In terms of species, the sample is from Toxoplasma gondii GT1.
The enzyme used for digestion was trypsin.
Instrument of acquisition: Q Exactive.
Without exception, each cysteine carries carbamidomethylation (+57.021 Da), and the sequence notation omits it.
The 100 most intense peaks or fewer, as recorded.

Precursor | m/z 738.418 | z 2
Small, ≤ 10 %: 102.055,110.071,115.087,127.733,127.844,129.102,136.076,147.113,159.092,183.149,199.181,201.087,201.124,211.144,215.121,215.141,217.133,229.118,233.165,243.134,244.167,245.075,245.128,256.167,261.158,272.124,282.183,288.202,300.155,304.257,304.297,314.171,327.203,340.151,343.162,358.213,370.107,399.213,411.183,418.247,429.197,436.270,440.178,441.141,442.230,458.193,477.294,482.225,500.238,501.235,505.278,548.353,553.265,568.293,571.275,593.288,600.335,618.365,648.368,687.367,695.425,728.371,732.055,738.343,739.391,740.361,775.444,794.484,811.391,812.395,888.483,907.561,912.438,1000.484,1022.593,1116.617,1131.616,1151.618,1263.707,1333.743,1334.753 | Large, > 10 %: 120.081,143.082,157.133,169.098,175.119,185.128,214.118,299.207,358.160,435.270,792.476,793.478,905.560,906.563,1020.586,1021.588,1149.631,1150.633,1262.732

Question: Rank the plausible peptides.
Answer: AAAIEDLPFIFLR
Match confidence: 0.99

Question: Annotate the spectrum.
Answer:
792.48  y6
214.12  b3
1149.63  y9
1150.63  y9 M+1
793.48  y6 M+1
905.56  y7
1020.59  y8
143.08  b2
1021.59  y8 M+1
906.56  y7 M+1
157.13  internal-AI-28
175.12  y1
299.21  a4
358.16  internal-IED
120.08  imm. F
435.27  y3
185.13  internal-AI
115.09  a2
794.48  y6 M+2
358.21  internal-LPF
327.20  b4
571.28  b6
1131.62  y9-18
243.13  internal-IE
429.20  internal-AIED
245.13  internal-PF
211.14  internal-LP
548.35  y4
1022.59  y8 M+2
102.06  imm. E
215.12  b3 M+1
256.17  internal-AAI
775.44  y6-17
907.56  y7 M+2
183.15  internal-LP-28
1334.75  y11 M+1
215.14  internal-IE-28
695.43  y5
553.27  b6-18
288.20  y2
217.13  internal-PF-28
505.28  internal-PFIF
1333.74  y11
233.17  internal-FI-28
245.08  internal-ED
229.12  internal-DL
314.17  internal-AIE
618.37  internal-PFIFL
261.16  internal-FI
201.12  internal-DL-28
418.25  y3-17
436.27  y3 M+1
340.15  internal-IED-18

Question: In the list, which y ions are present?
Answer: y1, y2, y3, y4, y5, y6, y7, y8, y9 and y11.

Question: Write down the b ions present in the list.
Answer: b2, b3, b4 and b6.

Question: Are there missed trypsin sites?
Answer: None.

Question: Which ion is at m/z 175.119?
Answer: The peak at m/z 175.119 belongs to y1, i.e. the last residue (R), charge 1+.